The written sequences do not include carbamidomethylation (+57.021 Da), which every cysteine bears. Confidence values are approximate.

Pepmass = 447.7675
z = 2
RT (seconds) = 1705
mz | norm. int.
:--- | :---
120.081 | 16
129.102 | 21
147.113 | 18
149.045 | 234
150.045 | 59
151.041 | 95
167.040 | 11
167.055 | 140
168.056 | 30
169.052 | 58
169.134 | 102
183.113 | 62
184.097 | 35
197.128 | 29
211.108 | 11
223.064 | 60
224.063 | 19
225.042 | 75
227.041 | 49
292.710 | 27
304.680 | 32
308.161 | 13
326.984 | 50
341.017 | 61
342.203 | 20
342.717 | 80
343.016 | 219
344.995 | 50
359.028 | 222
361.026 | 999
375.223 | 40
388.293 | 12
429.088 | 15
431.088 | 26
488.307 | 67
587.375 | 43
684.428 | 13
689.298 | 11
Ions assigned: y1-H2O (129.10) | y1 (147.11) | a2 (183.11) | b2 (211.11) | b3 (308.16) | y5++ (342.72) | y2 (375.22) | y3 (488.31) | y4 (587.38) | y5 (684.43)
Interpretation: [Gln->pyro-Glu]-QVPVLK[Succinyl]K
ID confidence: fairly high, 90%
Calculated mass: 893.5222 Da
Precursor error: -2.0 ppm
From protein: 2-oxoglutarate dehydrogenase-like, mitochondrial (Ogdhl, E9Q7L0)
Measured neutral mass: 893.520 Da
Order not shown by the fragments: Q1-V2

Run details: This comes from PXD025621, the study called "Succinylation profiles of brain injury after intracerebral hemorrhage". Sampled organism(s): Mus musculus. Conditions of this sample: strain: C57BL/6; material: brain tissue; treatment: sham (saline injection); time: 3 days after surgery; extract: succinyllysine-enriched peptides. Peptides were generated by digestion with trypsin. Note that the data were acquired on Q Exactive HF with HCD fragmentation.